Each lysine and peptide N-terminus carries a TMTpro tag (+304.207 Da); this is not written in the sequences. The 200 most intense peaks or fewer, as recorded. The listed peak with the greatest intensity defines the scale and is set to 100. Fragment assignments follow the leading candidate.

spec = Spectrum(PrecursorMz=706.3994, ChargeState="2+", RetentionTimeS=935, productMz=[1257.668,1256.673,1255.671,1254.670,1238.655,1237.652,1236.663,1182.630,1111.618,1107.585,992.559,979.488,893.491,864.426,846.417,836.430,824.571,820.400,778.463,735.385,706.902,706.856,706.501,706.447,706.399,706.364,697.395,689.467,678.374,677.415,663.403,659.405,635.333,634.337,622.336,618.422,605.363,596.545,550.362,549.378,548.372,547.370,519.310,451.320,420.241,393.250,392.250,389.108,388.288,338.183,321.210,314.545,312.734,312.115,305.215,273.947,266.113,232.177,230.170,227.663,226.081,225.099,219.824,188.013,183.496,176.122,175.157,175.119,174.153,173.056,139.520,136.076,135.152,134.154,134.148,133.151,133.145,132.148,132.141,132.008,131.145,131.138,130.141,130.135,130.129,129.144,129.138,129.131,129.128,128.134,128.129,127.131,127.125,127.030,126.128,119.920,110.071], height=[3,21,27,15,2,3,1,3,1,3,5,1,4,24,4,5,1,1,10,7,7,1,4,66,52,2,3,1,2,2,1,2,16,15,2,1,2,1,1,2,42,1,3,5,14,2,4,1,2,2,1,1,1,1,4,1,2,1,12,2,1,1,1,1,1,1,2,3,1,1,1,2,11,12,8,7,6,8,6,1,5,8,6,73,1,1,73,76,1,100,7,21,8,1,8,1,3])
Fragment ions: 126.13 is tag reporter | 127.13 is tag reporter | 127.13 is tag reporter | 128.13 is tag reporter | 128.13 is tag reporter | 129.13 is tag reporter | 129.13 is tag reporter | 129.14 is tag reporter | 129.14 is tag reporter | 130.13 is tag reporter | 130.14 is tag reporter | 130.14 is tag reporter | 131.14 is tag reporter | 131.15 is tag reporter | 132.14 is tag reporter | 132.15 is tag reporter | 133.15 is tag reporter | 133.15 is tag reporter | 134.15 is tag reporter | 134.15 is tag reporter | 135.15 is tag reporter | 305.22 is cleaved tag | 392.25 is a1 | 393.25 is a1 iso1 | 420.24 is b1 | 451.32 is y1 | 519.31 is b2 | 548.37 is y2 | 549.38 is y2 iso1 | 634.34 is b3 | 659.41 is y3-18 | 677.42 is y3 | 697.40 is parent-18^2 | 706.40 is parent^2 | 735.39 is b4 | 778.46 is y4 | 836.43 is a5 | 846.42 is b5-18 | 864.43 is b5 | 893.49 is y5 | 992.56 is y6
Best match: DVDTEPK (confidence 99%)
Theoretical neutral mass: 1410.7852 Da; Bonds covered: 6 of 6; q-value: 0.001; Protein: Formin-2 (Fmn2, Q9JL04); Observed mass: 1410.784 Da

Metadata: The sample was taken from Mus musculus. Sample details: extract: streptavidin-enriched biotinylated proteins; fraction: fraction 2. Proteolysis: trypsin. MS2 fragmentation method: HCD.